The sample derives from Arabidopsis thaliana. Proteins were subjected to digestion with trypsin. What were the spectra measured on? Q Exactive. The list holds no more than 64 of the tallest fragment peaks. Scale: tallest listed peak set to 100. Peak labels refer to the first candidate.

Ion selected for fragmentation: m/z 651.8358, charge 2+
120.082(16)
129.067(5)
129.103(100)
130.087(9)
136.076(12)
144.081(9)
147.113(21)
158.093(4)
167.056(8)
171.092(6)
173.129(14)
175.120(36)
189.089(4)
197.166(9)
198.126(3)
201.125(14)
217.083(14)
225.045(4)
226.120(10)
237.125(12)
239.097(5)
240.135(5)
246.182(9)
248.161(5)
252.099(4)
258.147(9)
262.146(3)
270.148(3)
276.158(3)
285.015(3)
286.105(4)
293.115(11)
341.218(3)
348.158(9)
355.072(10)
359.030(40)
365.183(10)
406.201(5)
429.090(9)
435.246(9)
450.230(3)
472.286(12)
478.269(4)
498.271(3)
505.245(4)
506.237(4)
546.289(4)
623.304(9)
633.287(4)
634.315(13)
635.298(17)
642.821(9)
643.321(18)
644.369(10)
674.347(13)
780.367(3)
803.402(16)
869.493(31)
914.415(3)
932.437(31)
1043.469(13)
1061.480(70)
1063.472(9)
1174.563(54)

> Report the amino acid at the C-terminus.
R = arginine.

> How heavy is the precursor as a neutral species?
The calculation (m/z − 1.00728) × 2 returns 1301.657 Da.

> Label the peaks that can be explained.
y1 +R 175.120, y4 +ELE 546.289, y5 +Q 674.347, y7 +EE 932.437, y8 +E 1061.480, y9 +L 1174.563, y1-NH3 158.093, y8-H2O 1043.469, precursor-NH3^2 643.321

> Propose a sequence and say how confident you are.
- KLEEEQELER, probability 99%

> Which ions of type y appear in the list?
y1, y4, y5, y7, y8 and y9.

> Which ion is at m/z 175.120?
m/z 175.120 = y1; the last residue (R), charge 1+.